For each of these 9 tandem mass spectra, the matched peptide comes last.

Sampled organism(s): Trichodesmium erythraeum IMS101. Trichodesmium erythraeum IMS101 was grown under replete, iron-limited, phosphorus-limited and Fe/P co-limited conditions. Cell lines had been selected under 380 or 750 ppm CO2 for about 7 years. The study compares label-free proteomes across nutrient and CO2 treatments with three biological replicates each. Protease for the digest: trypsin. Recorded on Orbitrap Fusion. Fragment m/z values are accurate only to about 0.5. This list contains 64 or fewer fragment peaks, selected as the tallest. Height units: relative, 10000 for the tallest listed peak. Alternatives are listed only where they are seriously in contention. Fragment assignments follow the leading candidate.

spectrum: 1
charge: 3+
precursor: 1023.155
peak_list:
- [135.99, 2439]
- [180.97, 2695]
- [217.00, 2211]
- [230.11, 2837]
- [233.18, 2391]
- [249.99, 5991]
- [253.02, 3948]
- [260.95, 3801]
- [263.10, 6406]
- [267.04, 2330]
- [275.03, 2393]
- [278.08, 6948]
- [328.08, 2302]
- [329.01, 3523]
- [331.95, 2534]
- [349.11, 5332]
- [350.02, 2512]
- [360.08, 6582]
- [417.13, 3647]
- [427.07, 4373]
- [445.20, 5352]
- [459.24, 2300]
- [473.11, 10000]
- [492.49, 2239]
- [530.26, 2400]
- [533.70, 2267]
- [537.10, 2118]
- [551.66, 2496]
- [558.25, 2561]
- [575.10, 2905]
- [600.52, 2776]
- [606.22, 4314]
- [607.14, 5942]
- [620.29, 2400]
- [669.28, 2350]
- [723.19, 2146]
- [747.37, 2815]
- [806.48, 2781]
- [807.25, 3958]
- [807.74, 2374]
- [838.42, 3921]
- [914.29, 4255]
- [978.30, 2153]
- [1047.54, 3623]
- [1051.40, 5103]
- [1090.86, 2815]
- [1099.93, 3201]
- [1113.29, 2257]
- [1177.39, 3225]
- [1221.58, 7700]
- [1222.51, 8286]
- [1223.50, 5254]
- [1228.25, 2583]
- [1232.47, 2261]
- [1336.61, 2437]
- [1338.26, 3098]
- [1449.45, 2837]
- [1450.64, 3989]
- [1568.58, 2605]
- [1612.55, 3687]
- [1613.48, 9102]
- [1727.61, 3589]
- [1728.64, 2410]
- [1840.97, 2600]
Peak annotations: immonium Y = 135.99, a2 = 249.99, b2 = 278.08, b3 = 349.11, b4-H2O = 459.24, y4 = 537.10, b5 = 606.22, y11++ = 669.28, y13++ = 807.25, y7 = 914.29, y8 = 1051.40, y18++ = 1099.93, y10 = 1221.58, y11 = 1336.61
Candidate: NYAQEYTPFDLIYLDGLHTFEQSFR
Certainty: 90%
Modifications: none
Calculated mass: 3066.4400 Da
Precursor neutral mass: 3066.443 Da
Order not fixed by the main ion series: N1-Y2, Q4-E5, Y6-T7, P8-I12, Y13-L14, G16-L17, T19-E21, Q22-R25

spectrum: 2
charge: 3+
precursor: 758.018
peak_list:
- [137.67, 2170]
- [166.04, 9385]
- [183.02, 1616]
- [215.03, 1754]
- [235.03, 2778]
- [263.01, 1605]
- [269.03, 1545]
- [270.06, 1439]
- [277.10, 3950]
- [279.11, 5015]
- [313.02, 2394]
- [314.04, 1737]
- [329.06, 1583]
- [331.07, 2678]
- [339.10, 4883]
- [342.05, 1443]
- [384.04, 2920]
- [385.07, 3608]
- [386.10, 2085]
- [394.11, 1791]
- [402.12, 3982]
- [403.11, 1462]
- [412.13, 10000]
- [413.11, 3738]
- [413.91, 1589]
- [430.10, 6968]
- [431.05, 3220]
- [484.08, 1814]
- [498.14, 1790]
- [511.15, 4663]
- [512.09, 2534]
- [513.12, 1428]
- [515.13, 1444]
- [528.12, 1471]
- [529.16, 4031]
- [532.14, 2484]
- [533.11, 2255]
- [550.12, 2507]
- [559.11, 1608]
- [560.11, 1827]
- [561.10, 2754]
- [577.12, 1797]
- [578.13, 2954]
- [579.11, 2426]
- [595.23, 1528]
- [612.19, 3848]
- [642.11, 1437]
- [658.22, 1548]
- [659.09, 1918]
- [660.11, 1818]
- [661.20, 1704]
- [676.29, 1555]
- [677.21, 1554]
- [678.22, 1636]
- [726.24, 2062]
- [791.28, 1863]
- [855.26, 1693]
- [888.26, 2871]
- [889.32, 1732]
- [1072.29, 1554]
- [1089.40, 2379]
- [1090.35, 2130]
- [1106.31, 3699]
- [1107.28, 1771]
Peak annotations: y1 = 166.04, b2 = 215.03, y2 = 279.11, b3 = 329.06, b4-H2O = 412.13, b4-H2O isotope = 413.11, b4 = 430.10, b5-H2O = 511.15, b5 = 529.16, b6-H2O = 658.22, b6 = 676.29, b7 = 791.28, b10 = 1106.31, b10 isotope = 1107.28
Candidate: VDNTVFDSNNPLQGTDFEIF
Certainty: 90%
Modifications: none
Calculated mass: 2271.0332 Da
Precursor neutral mass: 2271.032 Da
Order not fixed by the main ion series: V1-D2, S8-N10, P11-E18

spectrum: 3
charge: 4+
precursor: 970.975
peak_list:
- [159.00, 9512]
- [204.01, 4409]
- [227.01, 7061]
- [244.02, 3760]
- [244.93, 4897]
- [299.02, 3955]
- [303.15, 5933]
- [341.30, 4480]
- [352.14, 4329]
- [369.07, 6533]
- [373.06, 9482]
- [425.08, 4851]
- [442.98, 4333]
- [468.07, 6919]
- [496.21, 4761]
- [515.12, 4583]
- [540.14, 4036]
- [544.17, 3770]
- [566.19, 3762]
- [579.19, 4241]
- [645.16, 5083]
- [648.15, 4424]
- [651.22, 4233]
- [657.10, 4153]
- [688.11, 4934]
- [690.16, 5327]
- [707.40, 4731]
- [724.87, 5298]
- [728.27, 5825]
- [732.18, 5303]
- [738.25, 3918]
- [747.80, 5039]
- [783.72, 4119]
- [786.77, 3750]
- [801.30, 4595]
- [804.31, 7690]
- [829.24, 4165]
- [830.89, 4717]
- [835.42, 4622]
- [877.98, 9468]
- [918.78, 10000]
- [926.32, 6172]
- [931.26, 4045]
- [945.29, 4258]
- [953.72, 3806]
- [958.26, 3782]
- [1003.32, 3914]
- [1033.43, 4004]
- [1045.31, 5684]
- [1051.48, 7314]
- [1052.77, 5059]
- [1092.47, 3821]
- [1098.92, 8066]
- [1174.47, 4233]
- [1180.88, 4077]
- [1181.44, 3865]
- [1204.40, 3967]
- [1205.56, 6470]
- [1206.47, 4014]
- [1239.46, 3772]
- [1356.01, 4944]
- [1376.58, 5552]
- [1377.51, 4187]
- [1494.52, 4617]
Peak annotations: immonium W = 159.00, y2 = 204.01, b2 = 244.02, y3 = 303.15, b3 = 373.06, y5 = 579.19, y6 = 707.40, y22+++ or y15++ = 804.31, y7 = 835.42, y17++ = 926.32, b9 = 1045.31, y9 = 1051.48, y20++ = 1092.47, y22++ = 1205.56, y14 = 1494.52
Candidate: WGESVEEDLKPNSLLFNAEDISGGIETDKQFEVGK
Certainty: 90%
Modifications: none
Calculated mass: 3879.8691 Da
Precursor neutral mass: 3879.871 Da
Order not fixed by the main ion series: W1-G2, S4-L9, K10-S13, F16-A18, E19-I21, S22-E26, T27-D28, F31-E32, G34-K35

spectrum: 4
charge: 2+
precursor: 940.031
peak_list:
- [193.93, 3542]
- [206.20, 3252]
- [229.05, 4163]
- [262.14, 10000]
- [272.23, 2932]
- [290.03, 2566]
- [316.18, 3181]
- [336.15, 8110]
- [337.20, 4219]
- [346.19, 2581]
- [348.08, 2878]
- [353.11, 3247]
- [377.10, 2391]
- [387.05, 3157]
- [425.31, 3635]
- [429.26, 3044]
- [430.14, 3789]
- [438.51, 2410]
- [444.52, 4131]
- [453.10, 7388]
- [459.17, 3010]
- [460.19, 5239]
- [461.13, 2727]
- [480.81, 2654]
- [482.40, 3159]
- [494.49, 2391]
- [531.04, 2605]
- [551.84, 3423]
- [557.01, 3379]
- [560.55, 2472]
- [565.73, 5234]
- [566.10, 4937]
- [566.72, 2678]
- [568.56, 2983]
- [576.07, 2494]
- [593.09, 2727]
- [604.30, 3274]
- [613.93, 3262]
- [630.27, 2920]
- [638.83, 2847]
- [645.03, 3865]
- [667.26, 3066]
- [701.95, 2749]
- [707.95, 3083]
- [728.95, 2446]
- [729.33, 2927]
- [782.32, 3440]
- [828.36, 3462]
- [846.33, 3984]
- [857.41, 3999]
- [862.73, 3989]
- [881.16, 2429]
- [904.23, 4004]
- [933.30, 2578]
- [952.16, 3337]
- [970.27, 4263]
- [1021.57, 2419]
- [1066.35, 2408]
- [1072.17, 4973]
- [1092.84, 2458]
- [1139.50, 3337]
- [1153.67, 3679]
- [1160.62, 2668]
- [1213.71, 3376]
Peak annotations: y9++ = 429.26, b4 = 453.10, y5 = 460.19, b5 = 566.10, y7 = 630.27, b6 = 667.26, y9 = 857.41, y10 = 970.27
Candidate: [-17.0265]-QLDILTELINIGIGQGAK
Certainty: 90%
Modifications: cyclisation to pyroglutamate on the N-terminus
Calculated mass: 1878.0462 Da
Precursor neutral mass: 1878.047 Da
Order not fixed by the main ion series: Q1-I4, E7-L8, N10-I11, G12-I13, G14-K18

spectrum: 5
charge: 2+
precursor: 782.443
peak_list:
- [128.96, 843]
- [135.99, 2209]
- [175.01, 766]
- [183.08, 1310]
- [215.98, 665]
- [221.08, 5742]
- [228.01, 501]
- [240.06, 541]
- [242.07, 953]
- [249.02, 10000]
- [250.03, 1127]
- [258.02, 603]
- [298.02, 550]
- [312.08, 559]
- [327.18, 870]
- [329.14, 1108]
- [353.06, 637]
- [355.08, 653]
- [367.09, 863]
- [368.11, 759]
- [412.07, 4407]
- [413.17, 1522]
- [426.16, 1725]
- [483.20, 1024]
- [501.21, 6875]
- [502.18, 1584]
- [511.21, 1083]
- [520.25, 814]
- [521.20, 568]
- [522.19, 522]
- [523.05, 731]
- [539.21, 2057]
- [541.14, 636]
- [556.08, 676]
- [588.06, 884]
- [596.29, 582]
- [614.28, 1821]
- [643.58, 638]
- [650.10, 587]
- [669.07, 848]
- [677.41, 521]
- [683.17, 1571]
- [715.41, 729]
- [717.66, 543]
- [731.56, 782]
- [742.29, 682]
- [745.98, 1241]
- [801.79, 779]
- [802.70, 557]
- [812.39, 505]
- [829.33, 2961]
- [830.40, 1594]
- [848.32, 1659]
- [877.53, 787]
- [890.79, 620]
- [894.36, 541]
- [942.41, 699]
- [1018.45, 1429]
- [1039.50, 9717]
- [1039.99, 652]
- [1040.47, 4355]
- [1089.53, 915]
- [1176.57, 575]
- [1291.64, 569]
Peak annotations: y1-H2O = 128.96, immonium Y = 135.99, a2 = 221.08, y2-H2O = 242.07, b2 = 249.02, b3 = 412.07, b3 isotope = 413.17, y5-H2O = 483.20, y5 = 501.21, y5 isotope = 502.18, y10-H2O++ = 511.21, y10++ = 520.25, y6-H2O = 596.29, y6 = 614.28, y7 = 742.29, y8-NH3 = 812.39, y8 = 829.33, y8 isotope = 830.40, y9 = 942.41, y10 = 1039.50
Candidate: TFYIPISQLPSGLK
Certainty: 99%
Modifications: none
Calculated mass: 1562.8708 Da
Precursor neutral mass: 1562.871 Da
Order not fixed by the main ion series: T1-F2, P10-K14

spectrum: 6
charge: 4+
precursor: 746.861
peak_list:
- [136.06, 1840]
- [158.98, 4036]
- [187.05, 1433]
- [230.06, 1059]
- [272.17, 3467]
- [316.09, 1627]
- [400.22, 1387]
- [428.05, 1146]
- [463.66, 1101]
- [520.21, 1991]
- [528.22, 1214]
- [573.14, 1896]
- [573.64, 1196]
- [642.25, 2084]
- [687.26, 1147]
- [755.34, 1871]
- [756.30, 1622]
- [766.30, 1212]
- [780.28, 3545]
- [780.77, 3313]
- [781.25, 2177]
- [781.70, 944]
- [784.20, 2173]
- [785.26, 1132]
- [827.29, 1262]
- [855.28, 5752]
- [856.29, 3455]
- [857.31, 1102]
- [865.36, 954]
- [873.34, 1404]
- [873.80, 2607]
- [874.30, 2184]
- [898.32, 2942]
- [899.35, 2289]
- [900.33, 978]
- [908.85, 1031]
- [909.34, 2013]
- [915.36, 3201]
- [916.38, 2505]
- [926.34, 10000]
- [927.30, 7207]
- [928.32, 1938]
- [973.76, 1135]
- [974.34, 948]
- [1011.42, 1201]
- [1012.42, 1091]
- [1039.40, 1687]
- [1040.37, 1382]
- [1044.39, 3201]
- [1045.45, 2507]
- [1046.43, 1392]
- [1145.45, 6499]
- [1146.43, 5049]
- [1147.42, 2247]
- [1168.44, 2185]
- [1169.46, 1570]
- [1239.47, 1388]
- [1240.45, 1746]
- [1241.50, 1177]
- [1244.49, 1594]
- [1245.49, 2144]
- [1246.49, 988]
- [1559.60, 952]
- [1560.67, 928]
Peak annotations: immonium Y = 136.06, immonium W = 158.98, y2 = 272.17, y3 = 400.22, b7++ = 428.05, b8++ = 463.66, b4 or b9++ = 520.21, y4 = 528.22, y9++ = 573.14, y5 = 642.25, y11++ or y17+++ = 687.26, y6 = 755.34, b6-H2O = 766.30, y13++ = 780.28, b6 = 784.20, b6 isotope = 785.26, a7 = 827.29, b7 = 855.28, b7 isotope = 856.29, y14++ = 873.80, y7-NH3 or a8 = 898.32, y15++ = 908.85, y7 = 915.36, b8 = 926.34, b8 isotope = 927.30, y16++ = 973.76, a9 = 1011.42, b9 = 1039.40, b9 isotope = 1040.37, y8 = 1044.39, y8 isotope = 1045.45, y9 = 1145.45, y9 isotope = 1146.43, b10 = 1168.44, b10 isotope = 1169.46, b11 = 1239.47, y10 = 1244.49, y13 = 1559.60, y13 isotope = 1560.67
Candidate: YRAEYTAAIEAWGEEVTEC[+57.0215]LNQKPR
Certainty: 99%
Modifications: carbamidomethylation on C19
Calculated mass: 2983.4134 Da
Precursor neutral mass: 2983.415 Da
Order not fixed by the main ion series: Y1-T6, G13-E15, P24-R25

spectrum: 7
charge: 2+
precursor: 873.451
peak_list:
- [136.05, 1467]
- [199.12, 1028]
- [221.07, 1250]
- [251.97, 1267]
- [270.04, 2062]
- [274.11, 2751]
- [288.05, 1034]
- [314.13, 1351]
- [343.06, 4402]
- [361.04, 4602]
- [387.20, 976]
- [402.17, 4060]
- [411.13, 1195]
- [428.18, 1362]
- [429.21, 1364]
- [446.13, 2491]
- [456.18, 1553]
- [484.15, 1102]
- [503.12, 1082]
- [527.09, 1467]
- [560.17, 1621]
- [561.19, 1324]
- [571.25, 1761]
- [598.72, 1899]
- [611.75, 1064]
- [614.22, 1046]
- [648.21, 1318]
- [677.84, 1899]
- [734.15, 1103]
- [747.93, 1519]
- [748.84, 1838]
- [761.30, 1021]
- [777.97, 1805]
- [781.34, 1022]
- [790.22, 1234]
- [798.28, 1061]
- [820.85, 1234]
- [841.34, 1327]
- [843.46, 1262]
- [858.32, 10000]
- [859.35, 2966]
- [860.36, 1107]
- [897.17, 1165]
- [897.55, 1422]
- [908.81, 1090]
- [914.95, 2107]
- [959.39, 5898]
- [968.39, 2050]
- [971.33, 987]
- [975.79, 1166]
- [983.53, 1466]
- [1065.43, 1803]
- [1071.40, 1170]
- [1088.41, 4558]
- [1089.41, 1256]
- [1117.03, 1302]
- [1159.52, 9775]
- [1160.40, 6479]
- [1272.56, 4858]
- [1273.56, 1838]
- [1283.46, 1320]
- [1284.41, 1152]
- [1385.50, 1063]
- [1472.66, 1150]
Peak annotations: y2-H2O = 270.04, b2 = 274.11, y2 = 288.05, b3-H2O = 343.06, b3 = 361.04, y3 = 402.17, a4 = 446.13, b4-H2O = 456.18, y5 = 648.21, y6 = 761.30, y7-NH3 = 841.34, y7 = 858.32, y7 isotope = 859.35, y8 = 959.39, y9-NH3 = 1071.40, y9 = 1088.41, y9 isotope = 1089.41, y10 = 1159.52, y10 isotope = 1160.40, y11 = 1272.56, y11 isotope = 1273.56, y12 = 1385.50, y13 = 1472.66
Candidate: LC[+57.0215]SLLAETPLMDNIR
Certainty: 99%
Modifications: carbamidomethylation on C2
Calculated mass: 1744.8852 Da
Precursor neutral mass: 1744.887 Da
Order not fixed by the main ion series: L1-C2, M11-D12, I14-R15

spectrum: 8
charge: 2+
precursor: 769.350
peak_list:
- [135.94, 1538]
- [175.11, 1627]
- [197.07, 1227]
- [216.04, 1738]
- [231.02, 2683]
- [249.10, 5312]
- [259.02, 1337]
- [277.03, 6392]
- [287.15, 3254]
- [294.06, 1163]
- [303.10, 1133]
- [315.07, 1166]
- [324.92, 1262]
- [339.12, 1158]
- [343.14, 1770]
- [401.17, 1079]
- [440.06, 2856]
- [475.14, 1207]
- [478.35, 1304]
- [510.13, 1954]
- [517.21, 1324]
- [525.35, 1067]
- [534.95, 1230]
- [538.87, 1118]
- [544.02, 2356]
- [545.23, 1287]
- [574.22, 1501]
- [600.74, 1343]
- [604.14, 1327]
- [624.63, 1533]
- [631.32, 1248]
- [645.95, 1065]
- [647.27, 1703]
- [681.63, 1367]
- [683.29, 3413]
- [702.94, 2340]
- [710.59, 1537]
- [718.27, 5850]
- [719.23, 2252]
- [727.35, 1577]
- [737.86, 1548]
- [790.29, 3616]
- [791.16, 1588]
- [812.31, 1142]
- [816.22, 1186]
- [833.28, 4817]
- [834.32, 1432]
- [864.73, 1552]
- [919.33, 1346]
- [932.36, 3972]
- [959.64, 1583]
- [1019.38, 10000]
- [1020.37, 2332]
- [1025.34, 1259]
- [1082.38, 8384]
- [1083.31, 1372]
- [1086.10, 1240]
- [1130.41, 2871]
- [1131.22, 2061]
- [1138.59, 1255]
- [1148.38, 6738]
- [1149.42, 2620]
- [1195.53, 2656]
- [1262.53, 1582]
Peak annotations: immonium Y = 135.94, y1 = 175.11, a2 = 249.10, b2-H2O = 259.02, b2 = 277.03, y3 = 475.14, y8++ = 510.13, b10++ = 600.74, y4 = 604.14, y10++ = 631.32, y5 = 718.27, y5 isotope = 719.23, y6-NH3 = 816.22, y6 = 833.28, y6 isotope = 834.32, y7 = 932.36, y8 = 1019.38, y8 isotope = 1020.37, y9-H2O = 1130.41, y9-H2O isotope = 1131.22, y9 = 1148.38, y9 isotope = 1149.42
Candidate: EFIESVDNEHYR
Certainty: 99%
Modifications: none
Calculated mass: 1536.6845 Da
Precursor neutral mass: 1536.685 Da
Order not fixed by the main ion series: E1-F2

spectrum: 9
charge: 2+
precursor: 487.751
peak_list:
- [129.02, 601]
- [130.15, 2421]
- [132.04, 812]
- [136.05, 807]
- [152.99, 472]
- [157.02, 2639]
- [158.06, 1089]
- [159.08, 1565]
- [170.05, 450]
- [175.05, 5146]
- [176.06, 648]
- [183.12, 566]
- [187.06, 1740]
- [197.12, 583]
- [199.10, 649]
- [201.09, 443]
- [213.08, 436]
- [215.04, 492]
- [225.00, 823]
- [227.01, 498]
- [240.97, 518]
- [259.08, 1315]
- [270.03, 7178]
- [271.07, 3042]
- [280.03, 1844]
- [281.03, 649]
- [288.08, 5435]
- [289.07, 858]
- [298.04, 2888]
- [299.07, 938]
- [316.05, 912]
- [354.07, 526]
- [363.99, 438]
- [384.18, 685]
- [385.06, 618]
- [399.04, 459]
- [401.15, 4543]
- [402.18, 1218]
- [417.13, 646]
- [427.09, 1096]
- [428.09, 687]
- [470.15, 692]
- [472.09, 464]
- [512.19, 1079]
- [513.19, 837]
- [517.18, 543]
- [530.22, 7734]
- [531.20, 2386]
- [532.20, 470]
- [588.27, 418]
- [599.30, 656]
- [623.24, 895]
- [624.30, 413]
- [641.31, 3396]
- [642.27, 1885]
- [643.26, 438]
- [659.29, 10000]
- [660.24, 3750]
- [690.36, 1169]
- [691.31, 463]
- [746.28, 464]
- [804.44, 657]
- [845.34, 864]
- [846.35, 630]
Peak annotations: y1-H2O = 157.02, immonium W = 159.08, y1 = 175.05, y2-H2O = 270.03, y2 or a2 = 288.08, b2-H2O = 298.04, b2 = 316.05, y3-NH3 = 384.18, y3 = 401.15, y3 isotope = 402.18, a3 = 417.13, b3-H2O = 427.09, y4-H2O = 512.19, y4 = 530.22, y4 isotope = 531.20, y5 = 659.29, y5 isotope = 660.24, y6 = 845.34
Candidate: EWEELLR
Certainty: 99%
Modifications: none
Calculated mass: 973.4869 Da
Precursor neutral mass: 973.487 Da
Order not fixed by the main ion series: none